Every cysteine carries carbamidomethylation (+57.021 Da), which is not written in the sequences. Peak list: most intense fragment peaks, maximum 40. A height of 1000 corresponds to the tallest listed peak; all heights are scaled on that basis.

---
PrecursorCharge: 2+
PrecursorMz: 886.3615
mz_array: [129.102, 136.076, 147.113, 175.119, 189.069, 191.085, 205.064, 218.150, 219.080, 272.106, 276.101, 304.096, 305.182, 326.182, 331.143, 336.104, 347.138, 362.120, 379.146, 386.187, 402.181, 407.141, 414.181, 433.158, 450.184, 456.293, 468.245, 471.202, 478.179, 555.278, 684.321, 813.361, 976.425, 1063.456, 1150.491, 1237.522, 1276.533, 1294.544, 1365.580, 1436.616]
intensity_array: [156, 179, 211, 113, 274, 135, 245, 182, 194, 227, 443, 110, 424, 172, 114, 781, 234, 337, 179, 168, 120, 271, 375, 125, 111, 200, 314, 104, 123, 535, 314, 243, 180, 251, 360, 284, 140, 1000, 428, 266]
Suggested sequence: M[Oxidation]GMAAGSSSYEESYSAK (moderate, 75%); or MGM[Oxidation]AAGSSSYEESYSAK (very low, 25%)
The fragments leave the site open.
Observed mass: 1770.708 Da
Matched peaks under the best match: {"129.10": "y1-H2O", "136.08": "imm. Y", "147.11": "y1", "189.07": "internal GM", "205.06": "b2", "218.15": "y2", "272.11": "b3-CH4SO", "305.18": "y3", "331.14": "internal GMAA", "336.10": "b3", "379.15": "a4", "407.14": "b4", "414.18": "b5-CH4SO", "450.18": "a5", "468.25": "y4", "471.20": "b6-CH4SO", "478.18": "b5", "555.28": "y5", "684.32": "y6", "813.36": "y7", "976.43": "y8", "1063.46": "y9", "1150.49": "y10", "1237.52": "y11", "1276.53": "y12-H2O", "1294.54": "y12", "1365.58": "y13", "1436.62": "y14"}

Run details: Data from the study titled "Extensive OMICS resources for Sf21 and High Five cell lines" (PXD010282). Species listed for the study: Spodoptera frugiperda and Trichoplusia ni. Digestion was done with trypsin. The peak lists were processed by MaxQuant, which moves fragments of known charge to their 1+ m/z.